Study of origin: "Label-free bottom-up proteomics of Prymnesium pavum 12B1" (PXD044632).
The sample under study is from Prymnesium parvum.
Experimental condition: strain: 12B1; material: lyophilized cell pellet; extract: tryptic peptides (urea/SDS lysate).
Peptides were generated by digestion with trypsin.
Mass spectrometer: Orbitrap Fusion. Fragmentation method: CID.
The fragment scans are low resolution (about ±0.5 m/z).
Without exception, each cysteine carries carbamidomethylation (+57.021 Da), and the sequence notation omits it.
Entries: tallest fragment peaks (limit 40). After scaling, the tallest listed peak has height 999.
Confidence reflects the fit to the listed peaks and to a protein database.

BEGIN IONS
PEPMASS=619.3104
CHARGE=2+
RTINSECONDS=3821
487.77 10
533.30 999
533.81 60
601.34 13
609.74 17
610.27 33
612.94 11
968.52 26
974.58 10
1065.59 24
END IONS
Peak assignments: y8 at 968.52, y9 +P at 1065.59, y9^2+ at 533.30, precursor-H2O^2+ at 610.27
Match: TAPPGYAYIER
Chance of being right: 60%
Other possibilities: none of these (40%)